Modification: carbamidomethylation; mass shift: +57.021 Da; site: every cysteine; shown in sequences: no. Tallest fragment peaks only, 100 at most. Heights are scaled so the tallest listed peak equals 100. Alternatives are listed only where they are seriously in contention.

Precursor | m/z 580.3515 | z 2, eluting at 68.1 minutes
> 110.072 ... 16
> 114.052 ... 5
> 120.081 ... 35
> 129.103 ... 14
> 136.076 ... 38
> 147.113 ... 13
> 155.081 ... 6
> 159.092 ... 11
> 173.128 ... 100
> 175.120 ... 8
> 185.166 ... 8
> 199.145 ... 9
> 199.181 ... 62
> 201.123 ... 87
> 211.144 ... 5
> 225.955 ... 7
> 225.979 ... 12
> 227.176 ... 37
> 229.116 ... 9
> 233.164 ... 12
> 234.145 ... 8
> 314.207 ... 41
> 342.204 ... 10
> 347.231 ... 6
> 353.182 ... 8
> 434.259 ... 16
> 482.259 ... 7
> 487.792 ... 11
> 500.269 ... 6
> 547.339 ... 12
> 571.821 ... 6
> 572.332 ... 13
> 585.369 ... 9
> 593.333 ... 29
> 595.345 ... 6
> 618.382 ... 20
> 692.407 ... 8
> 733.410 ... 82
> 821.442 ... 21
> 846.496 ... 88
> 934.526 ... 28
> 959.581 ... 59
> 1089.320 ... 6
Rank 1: SLLLDALSLSK
Confidence: secure, 99%
Modified residues: none
Matched intensity: 67%
Order taken from the database: S1-L2
Fragment annotation:
| m/z | ion |
|---|---|
| 147.11 | y1 |
| 234.15 | y2 |
| 347.23 | y3 |
| 434.26 | y4 |
| 547.34 | y5 |
| 618.38 | y6 |
| 733.41 | y7 |
| 846.50 | y8 |
| 959.58 | y9 |
| 201.12 | b2 |
| 314.21 | b3 |
| 129.10 | y1-H2O |
| 595.35 | b6-H2O |
| 173.13 | a2 |
| 199.18 | int LL-CO |
| 227.18 | int LL |
| 229.12 | int LD |
| 342.20 | int LLD |

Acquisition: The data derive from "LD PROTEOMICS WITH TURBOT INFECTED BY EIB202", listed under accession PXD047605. The analysed material came from Scophthalmus maximus. The sample: material: liver lipid droplets; time: 48 hours post-injection; treatment: PBS injection (control). Digest: trypsin. Instrument: Q Exactive HF, HCD.